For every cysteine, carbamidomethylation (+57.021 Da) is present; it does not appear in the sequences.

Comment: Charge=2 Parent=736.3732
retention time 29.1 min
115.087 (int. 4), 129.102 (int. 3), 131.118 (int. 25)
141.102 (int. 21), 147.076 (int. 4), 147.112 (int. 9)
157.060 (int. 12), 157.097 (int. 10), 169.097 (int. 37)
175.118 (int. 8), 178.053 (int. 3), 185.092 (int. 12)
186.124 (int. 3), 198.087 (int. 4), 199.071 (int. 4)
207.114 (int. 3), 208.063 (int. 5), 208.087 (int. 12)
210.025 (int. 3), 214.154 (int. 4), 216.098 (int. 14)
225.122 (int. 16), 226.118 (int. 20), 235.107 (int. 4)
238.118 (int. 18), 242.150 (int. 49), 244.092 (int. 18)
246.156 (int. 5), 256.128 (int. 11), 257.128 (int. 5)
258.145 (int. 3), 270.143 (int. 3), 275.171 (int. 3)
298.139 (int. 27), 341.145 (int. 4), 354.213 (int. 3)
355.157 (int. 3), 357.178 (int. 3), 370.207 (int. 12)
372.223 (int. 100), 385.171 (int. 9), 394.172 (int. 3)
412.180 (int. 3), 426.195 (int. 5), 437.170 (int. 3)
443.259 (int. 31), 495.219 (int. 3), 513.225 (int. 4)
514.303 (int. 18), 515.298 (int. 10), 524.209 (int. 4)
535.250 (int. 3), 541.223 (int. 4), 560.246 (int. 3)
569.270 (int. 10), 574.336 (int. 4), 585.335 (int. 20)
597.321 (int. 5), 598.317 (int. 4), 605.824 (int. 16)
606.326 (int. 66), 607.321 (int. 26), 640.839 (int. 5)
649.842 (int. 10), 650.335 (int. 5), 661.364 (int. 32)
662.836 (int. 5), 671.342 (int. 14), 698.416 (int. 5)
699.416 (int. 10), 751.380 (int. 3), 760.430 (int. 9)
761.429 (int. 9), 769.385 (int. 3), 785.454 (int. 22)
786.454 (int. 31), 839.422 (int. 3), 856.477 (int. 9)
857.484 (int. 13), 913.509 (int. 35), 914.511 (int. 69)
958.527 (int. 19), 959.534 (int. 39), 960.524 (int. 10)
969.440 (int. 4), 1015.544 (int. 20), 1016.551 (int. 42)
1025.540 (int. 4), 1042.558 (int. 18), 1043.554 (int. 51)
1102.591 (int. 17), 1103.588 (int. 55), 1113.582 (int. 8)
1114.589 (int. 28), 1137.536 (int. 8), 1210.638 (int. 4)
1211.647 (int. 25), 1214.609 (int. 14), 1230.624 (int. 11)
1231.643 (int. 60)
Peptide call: SSSPAEGASLAAAPQK, confident
Molecular formula: C61H102N18O24
Calculated monoisotopic mass: 1470.7314 Da
Intensity explained: 30%
Bonds covered: 13 of 15
Stretches of unproven order: none
Peak annotations: 129.102 is y1-H2O, 147.076 is a2, 147.112 is y1, 157.060 is b2-H2O, 198.087 is int(GAS-H2O), 216.098 is int(GAS), 238.118 is int(SPA-H2O), 244.092 is b3-H2O, 256.128 is int(SPA), 258.145 is y2-NH3, 275.171 is y2, 298.139 is int(PAE), 341.145 is b4-H2O, 354.213 is y3-H2O, 372.223 is y3, 385.171 is int(SPAE), 412.180 is b5-H2O, 426.195 is int(PAEGA), 443.259 is y4, 513.225 is int(PAEGAS), 514.303 is y5, 541.223 is b6-H2O, 585.335 is y6, 605.824 is y13^2+, 698.416 is y7, 785.454 is y8, 856.477 is y9, 913.509 is y10, 1042.558 is y11, 1113.582 is y12, 1210.638 is y13
Further peaks fit a co-eluting peptide: LQQSGPTVSQTVAR (2+, m/z 736.40): 175.118 is y1, 242.150 is b2, 246.156 is y2, 370.207 is b3, 661.364 is y6, 760.430 is y7, 958.527 is y9, 1015.544 is y10

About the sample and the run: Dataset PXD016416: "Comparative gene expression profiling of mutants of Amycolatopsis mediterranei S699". The biological material was derived from Amycolatopsis mediterranei S699. Sample details: material: cells. The proteins underwent trypsin digestion. Acquired on Q Exactive.